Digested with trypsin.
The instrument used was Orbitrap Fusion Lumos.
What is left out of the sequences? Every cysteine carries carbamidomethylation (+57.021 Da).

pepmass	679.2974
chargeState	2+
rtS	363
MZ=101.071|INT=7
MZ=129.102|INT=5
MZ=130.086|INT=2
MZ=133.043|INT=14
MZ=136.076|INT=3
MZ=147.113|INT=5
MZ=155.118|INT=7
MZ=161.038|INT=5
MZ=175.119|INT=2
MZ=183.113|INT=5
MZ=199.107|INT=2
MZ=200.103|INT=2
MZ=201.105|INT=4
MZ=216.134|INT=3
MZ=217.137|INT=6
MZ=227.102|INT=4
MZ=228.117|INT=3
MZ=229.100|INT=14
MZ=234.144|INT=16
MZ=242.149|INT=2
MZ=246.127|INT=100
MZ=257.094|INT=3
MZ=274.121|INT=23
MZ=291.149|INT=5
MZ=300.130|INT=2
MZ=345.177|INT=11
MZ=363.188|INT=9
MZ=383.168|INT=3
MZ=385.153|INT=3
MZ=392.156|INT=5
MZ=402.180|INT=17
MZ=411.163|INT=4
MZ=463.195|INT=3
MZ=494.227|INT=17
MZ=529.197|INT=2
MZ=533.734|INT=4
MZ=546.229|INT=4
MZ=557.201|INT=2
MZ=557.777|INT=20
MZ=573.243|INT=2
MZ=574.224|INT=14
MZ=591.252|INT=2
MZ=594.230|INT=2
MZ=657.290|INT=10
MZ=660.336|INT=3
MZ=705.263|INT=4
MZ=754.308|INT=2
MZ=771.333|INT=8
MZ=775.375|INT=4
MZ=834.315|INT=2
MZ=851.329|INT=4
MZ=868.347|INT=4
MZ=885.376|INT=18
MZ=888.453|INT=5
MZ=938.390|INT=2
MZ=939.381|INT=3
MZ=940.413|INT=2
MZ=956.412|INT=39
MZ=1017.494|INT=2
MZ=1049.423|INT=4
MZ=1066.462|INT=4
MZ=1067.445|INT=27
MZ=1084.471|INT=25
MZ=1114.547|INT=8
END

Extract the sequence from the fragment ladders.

The 2+ precursor ion, m/z 679.2974, has neutral mass 1356.580 Da.

The y series is read from the C-terminus and starts from water plus a proton (19.018):
y1 147.113: +128.095 = K
y2 234.144: +87.031 = S
y3 363.188: +129.044 = E
y4 494.227: +131.039 = M
y5 657.290: +163.063 = Y
y6 771.333: +114.043 = N
y7 885.376: +114.043 = N
y8 956.412: +71.036 = A
y9 1084.471: +128.059 = Q
Beyond the last y ion, up to the whole peptide (MH+): 273.12 = a gap that fits C(+57.02) + L/I, or S + W (order open)

b series, N-terminal residue first, counted from a proton (1.007):
b2 274.121: +273.114 = a gap that fits C(+57.02) + L/I, or S + W (order open)
b3 402.180: +128.059 = Q

Sequence with mass gaps: [gap 273.114]QANNYMESK.

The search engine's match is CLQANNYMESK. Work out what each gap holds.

C(cam)L accounts for the 273.114 gap (calc. 273.115).
The peptide's calculated mass is 1356.580 Da.

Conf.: confident, 99%
Ion assignments: 101.071 is imm(Q), 129.102 is y1-H2O, 130.086 is y1-NH3, 133.043 is a1, 136.076 is imm(Y), 147.113 is y1, 200.103 is internal QA, 216.134 is y2-H2O, 234.144 is y2, 242.149 is internal LQ, 246.127 is a2, 274.121 is b2, 300.130 is internal ANN, 345.177 is y3-H2O, 363.188 is y3, 385.153 is b3-NH3, 392.156 is internal NNY, 402.180 is b3, 463.195 is internal ANNY, 494.227 is y4, 533.734 is y9-H2O(2+), 657.290 is y5, 754.308 is y6-NH3, 771.333 is y6, 868.347 is y7-NH3, 885.376 is y7, 939.381 is y8-NH3, 956.412 is y8, 1066.462 is y9-H2O, 1067.445 is y9-NH3, 1084.471 is y9